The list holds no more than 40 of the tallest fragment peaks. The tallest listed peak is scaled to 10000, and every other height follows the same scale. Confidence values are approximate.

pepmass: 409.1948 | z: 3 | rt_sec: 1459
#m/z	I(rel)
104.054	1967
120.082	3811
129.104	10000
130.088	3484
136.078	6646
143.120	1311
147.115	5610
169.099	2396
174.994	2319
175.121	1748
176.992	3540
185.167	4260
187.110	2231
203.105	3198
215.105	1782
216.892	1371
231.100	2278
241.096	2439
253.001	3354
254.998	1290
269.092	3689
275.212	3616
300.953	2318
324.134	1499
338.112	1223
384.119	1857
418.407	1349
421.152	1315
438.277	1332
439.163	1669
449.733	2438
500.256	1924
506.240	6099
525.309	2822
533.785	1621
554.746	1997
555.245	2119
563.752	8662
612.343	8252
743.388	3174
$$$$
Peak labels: 104.05 imm. M; 129.10 y1-H2O; 130.09 y1-NH3; 136.08 imm. Y; 147.12 y1; 187.11 a2; 215.11 b2; 269.09 int GD[-18.0106]GG; 275.21 y2; 438.28 y3; 506.24 y10²⁺; 525.31 y4; 554.75 y11-H2O²⁺; 555.25 y11-NH3²⁺; 563.75 y11²⁺; 612.34 y5; 743.39 y6
Call: VDGD[-18.0106]GGMSSYKK (confidence 0.85)
Modified residues: dehydration on D4 | Explained intensity: 59% | Bonds covered: 8 of 11 | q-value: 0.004 | Species: Carnobacterium maltaromaticum | Order not fixed by the main ion series: G3-G6

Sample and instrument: Sample details: material: bacterial cells; medium: meat simulation medium; time: exponential growth phase. Digestion was done with trypsin. For these measurements the instrument was Q Exactive HF-X and fragmentation was done by HCD.